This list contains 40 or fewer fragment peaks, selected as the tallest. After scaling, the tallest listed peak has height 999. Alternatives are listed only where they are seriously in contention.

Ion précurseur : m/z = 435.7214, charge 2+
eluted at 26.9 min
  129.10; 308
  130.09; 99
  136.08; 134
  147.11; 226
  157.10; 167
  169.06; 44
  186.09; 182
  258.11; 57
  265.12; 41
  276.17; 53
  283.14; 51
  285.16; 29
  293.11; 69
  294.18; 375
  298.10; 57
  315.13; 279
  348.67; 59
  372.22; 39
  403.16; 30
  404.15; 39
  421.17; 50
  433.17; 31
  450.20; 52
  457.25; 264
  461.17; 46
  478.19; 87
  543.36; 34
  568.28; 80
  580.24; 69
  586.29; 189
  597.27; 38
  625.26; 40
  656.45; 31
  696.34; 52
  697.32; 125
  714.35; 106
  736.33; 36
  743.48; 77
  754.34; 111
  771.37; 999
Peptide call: VGQEYFK
Assignment confidence: 0.99
Also possible: none found
Modifications: none | Calculated mass: 869.4283 Da | Explained intensity: 86% | Bonds covered: 6 of 6 | Protein match: Rubrerythrin (SMUL_1899, A0AA86AMF8) | Organism: Sulfurospirillum multivorans | Measured neutral mass: 869.428 Da
Assigned peaks:
  129.10; 308 [a2]
  130.09; 99 [y1-NH3]
  136.08; 134 [imm. Y]
  147.11; 226 [y1]
  157.10; 167 [b2]
  169.06; 44 [?]
  186.09; 182 [int. GQ]
  258.11; 57 [int. QE]
  265.12; 41 [int. EY-CO]
  276.17; 53 [y2-H2O]
  283.14; 51 [?]
  285.16; 29 [b3]
  293.11; 69 [int. EY]
  294.18; 375 [y2]
  298.10; 57 [?]
  315.13; 279 [int. GQE]
  348.67; 59 [y5-H2O²⁺]
  372.22; 39 [?]
  403.16; 30 [int. QEY-H2O]
  404.15; 39 [?]
  421.17; 50 [int. QEY]
  433.17; 31 [?]
  450.20; 52 [?]
  457.25; 264 [y3]
  461.17; 46 [?]
  478.19; 87 [int. GQEY]
  543.36; 34 [?]
  568.28; 80 [y4-H2O]
  580.24; 69 [?]
  586.29; 189 [y4]
  597.27; 38 [?]
  625.26; 40 [?]
  656.45; 31 [?]
  696.34; 52 [y5-H2O]
  697.32; 125 [y5-NH3]
  714.35; 106 [y5]
  736.33; 36 [?]
  743.48; 77 [?]
  754.34; 111 [y6-NH3]
  771.37; 999 [y6]

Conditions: The study covers Sulfurospirillum multivorans and Sulfurospirillum cavolei NBRC 109482. Proteomics of Sulfurospirillum multivorans and Sulfurospirillum cavolei to study fermentative hydrogen production. Cells were grown on pyruvate alone (fermentation) or pyruvate with fumarate as electron acceptor (respiration), and their proteomes were compared to identify the hydrogenase and enzymes involved in fermentation. Peptides were generated by digestion with trypsin. Which instrument and fragmentation? Orbitrap Fusion and HCD.